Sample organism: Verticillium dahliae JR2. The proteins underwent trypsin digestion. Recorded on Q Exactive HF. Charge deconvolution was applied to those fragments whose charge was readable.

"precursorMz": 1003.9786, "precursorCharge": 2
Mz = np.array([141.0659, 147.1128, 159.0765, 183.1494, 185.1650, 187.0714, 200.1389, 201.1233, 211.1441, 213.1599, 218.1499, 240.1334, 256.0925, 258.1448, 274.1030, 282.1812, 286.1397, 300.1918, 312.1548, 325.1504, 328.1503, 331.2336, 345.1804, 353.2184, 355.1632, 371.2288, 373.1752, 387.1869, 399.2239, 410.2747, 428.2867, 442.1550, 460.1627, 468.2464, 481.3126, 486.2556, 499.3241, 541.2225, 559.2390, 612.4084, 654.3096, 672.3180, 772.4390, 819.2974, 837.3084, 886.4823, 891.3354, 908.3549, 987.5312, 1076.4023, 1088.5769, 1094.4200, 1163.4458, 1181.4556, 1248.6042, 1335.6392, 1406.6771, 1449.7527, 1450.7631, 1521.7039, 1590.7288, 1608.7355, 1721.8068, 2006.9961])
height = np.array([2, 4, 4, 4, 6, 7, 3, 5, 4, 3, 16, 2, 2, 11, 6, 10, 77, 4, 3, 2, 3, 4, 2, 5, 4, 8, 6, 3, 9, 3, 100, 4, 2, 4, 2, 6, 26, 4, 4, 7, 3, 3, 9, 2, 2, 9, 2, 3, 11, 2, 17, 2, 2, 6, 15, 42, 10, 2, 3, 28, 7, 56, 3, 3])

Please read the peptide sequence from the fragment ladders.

The precursor m/z of 1003.9786 at charge 2+ translates to a neutral mass of 2005.943 Da.

From the C-terminus, the y series, with water plus one proton (19.018) as its origin:
y1 147.1128: +128.0950 = K
y2 218.1499: +71.0371 = A
y3 331.2336: +113.0837 = L/I
y4 428.2867: +97.0531 = P
y5 499.3241: +71.0374 = A
y6 612.4084: +113.0843 = L/I
y7 772.4390: +160.0306 = C(+57.02)
y8 886.4823: +114.0433 = N
y9 987.5312: +101.0489 = T
y10 1088.5769: +101.0457 = T
y11 1248.6042: +160.0273 = C(+57.02)
y12 1335.6392: +87.0350 = S
y13 1406.6771: +71.0379 = A
y14 1521.7039: +115.0268 = maybe D
y15 1608.7355: +87.0316 = S
y16 1721.8068: +113.0713 = L/I
MH+ - last y ion: 285.14 = possibly E + R, or V + W

b series, N-terminal end first, starting from the mass of a proton (1.007):
b? 187.0714: +186.0641 = possibly W, or A + D, or E + G
b? 286.1397: +99.0683 = V
b? 399.2239: +113.0842 = L/I
b? 486.2556: +87.0317 = S
b? 672.3180: +186.0624 = possibly W, or A + D, or E + G

From these steps alone: {186.0641}VLS{115.0268}ASC(cam)TTNC(cam)LAPLAK. L stands for leucine or isoleucine, which have the same mass.

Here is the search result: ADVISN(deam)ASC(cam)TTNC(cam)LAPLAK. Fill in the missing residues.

AD accounts for the 186.0641 gap (calc. 186.064).
N(deam) accounts for the 115.0268 gap (calc. 115.027).
The peptide's calculated mass is 2005.945 Da.

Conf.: very high, 99%
What each peak is: y1 147.1128 | y2 218.1499 | y3 331.2336 | y4 428.2867 | y5 499.3241 | y6 612.4084 | y7 772.4390 | y8 886.4823 | y9 987.5312 | y10 1088.5769 | y11 1248.6042 | y12 1335.6392 | y13 1406.6771 | y14 1521.7039 | y15 1608.7355 | y16 1721.8068 | b2 187.0714 | b3 286.1397 | b4 399.2239 | b5 486.2556 | b7 672.3180 | y2-H2O 200.1389 | y2-NH3 201.1233 | y4-H2O 410.2747 | y15-H2O 1590.7288 | b5-H2O 468.2464 | b7-H2O 654.3096 | a2 159.0765 | a3 258.1448 | a4 371.2288 | int PL-CO 183.1494 | int VI-CO 185.1650 | int PL 211.1441 | int VI 213.1599 | int SN(deam)A-H2O 256.0925 | int SN(deam)A 274.1030 | int LAP 282.1812 | int VIS 300.1918 | int APLA 353.2184 | int ISN(deam)A 387.1869